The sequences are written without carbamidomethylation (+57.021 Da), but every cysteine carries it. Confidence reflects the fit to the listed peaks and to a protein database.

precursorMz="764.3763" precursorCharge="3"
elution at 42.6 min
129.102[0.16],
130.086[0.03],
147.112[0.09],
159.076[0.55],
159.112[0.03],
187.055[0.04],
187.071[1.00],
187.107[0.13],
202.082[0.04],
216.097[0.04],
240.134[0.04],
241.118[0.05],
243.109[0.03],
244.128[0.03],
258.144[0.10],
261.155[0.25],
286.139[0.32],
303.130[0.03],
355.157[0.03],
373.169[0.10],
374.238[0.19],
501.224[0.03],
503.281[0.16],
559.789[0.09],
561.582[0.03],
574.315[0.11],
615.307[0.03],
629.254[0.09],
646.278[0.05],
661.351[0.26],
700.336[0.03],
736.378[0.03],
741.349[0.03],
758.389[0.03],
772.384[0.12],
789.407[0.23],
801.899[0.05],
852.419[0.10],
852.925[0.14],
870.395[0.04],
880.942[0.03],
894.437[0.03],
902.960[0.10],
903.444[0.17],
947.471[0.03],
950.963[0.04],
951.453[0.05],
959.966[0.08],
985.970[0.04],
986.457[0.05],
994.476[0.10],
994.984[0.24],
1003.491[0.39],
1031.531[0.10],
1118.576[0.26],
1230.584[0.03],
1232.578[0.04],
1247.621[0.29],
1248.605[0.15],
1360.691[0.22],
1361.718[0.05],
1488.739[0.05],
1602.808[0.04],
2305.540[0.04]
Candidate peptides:
  DAVSNTTNQLESKQ(deam)SAELNKL | 60%
  DAVSNTTN(deam)QLESKQSAELNKL | 15%
  DAVSNTTNQ(deam)LESKQSAELNKL | 10%
  DAVSNTTNQLESKQSAELN(deam)KL | 5%
Observed mass: 2290.107 Da
Identified fragments for the leading candidate: a_2+ = 159.076 | internal VS-CO = 159.112 | b_2+ = 187.071 | internal VS = 187.107 | internal SN = 202.082 | internal NT = 216.097 | internal NQ = 243.109 | a_3+ = 258.144 | b_3+ = 286.139 | internal SNT = 303.130 | b_4-H2O+ = 355.157 | b_4+ = 373.169 | y_3+ = 374.238 | y_11-H2O++ = 615.307 | y_13-NH3++ = 736.378 | p-H2O+++ = 758.389 | y_14++ = 801.899 | y_16-NH3++ = 894.437 | y_16++ = 902.960 | y_17-H2O++ = 950.963 | y_17-NH3++ = 951.453 | y_17++ = 959.966 | y_18-H2O++ = 994.476 | y_18-NH3++ = 994.984 | y_18++ = 1003.491 | y_10+ = 1118.576 | y_11+ = 1247.621 | y_14+ = 1602.808

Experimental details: The specimen is from Homo sapiens. Experimental condition: extract: diGly (K-epsilon-GG) ubiquitin remnant enrichment; method: triplex SILAC (light/medium/heavy), basic reversed-phase fractionation, Q Exactive; silac mix: light lenalidomide 1 uM, medium lenalidomide 0.1 uM, heavy DMSO; fraction: 5. Fragmentation used: HCD.